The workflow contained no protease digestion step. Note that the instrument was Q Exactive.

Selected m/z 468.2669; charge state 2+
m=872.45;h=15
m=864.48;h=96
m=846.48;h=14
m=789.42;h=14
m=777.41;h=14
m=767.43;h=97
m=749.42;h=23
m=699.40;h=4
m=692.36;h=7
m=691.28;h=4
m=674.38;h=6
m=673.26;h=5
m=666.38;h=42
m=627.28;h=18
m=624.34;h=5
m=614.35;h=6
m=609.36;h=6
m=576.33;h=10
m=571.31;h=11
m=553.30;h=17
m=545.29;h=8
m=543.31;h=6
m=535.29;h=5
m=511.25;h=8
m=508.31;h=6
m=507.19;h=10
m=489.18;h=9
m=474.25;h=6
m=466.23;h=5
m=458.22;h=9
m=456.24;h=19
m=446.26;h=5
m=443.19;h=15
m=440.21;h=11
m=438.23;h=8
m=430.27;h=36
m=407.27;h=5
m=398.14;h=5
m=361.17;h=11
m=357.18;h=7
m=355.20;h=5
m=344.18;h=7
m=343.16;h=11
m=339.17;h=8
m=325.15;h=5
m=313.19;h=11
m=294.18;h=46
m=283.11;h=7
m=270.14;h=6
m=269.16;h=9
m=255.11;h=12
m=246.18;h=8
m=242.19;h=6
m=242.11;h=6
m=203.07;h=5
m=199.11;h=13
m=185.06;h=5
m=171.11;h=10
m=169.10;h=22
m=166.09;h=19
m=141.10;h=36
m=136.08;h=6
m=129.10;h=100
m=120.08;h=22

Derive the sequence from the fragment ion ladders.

A neutral mass of 934.519 Da follows from the precursor at m/z 468.2669 with charge 2+.

Reading from the C-terminal end, the y series starts at water plus a proton (19.018):
y1 166.09: +147.07 = F
y2 294.18: +128.09 = K
y3 407.27: +113.09 = L/I
y4 508.31: +101.04 = T
y5 609.36: +101.05 = T
y6 666.38: +57.02 = G
y7 767.43: +101.05 = T
y8 864.48: +97.05 = P
Last y -> MH+ (whole peptide): 71.05 = A

Start at 1.007 (a proton) and follow the b series from the N-terminus:
b2 169.10: +168.09 = a gap that may be A + P (this step gives no order)
b3 270.14: +101.04 = T

The matched peptide is APTGTTIKF, calculated mass 934.512 Da. Caveat: nothing in these steps tells L from I.

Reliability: secure
Explained peaks:
  141.10 a2
  166.09 y1
  169.10 b2
  171.11 internal PT-CO
  199.11 internal PT
  242.19 internal IK
  270.14 b3
  294.18 y2
  357.18 internal PTGT
  361.17 internal TGTT
  407.27 y3
  458.22 internal PTGTT
  508.31 y4
  511.25 b6-H2O
  571.31 internal PTGTTI
  609.36 y5
  624.34 b7-H2O
  666.38 y6
  749.42 y7-H2O
  767.43 y7
  846.48 y8-H2O
  864.48 y8